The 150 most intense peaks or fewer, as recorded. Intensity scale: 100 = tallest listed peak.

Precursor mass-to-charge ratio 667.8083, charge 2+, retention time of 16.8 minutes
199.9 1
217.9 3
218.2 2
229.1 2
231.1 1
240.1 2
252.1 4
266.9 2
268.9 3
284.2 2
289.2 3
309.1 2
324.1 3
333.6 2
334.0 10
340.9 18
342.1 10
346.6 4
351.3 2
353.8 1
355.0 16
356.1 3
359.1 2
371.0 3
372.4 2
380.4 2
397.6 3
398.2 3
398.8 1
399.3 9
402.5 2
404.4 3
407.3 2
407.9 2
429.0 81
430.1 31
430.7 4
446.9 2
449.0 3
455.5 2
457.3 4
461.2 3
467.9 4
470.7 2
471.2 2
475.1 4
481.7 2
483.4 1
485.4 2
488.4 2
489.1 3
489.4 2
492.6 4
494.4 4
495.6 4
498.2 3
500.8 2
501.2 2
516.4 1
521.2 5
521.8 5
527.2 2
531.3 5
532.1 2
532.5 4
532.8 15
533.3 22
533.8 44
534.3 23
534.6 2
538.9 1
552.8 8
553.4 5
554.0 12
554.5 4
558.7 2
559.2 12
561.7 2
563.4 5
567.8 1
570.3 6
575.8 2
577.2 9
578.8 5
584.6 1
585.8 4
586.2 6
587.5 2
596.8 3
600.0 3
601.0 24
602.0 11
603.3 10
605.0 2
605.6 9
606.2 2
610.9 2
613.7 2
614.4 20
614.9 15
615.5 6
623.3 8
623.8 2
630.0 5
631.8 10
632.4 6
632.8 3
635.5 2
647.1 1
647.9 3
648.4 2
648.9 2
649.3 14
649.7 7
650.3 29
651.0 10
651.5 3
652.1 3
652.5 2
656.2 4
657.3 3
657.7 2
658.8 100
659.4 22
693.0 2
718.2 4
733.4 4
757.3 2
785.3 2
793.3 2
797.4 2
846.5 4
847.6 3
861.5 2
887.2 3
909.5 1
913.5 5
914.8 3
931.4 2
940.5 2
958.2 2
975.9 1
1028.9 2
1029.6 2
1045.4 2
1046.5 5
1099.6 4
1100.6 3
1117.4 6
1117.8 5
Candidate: ETEEKKADDAQA, probability 0.99
Modifications: none | Formula: C53H87N15O25 | Theoretical neutral mass: 1333.5998 Da | Precursor mass error: +1.7 ppm | Intensity explained: 14% | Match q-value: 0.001 | Precursor neutral mass: 1333.602 Da | Order not shown by the fragments: E1-E4, K5-D8, Q11-A12
Interpreted peaks: 218.2 = y2, 289.2 = y3, 461.2 = a4, 471.2 = b4-H2O, 489.1 = b4, 658.8 = prec-H2O 2+, 913.5 = b8-H2O, 931.4 = b8, 1046.5 = b9, 1117.4 = b10

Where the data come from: Organism: Arabidopsis thaliana. Experimental condition: strain: Col-0; material: seedlings; time: 12 days growth; extract: Strep-Tactin affinity purification of TST-AGO1 complexes. Digestion protease: trypsin. The spectra come from Orbitrap Fusion, and fragmentation was by CID. Fragments were measured at unit resolution, so match them within 0.5 m/z.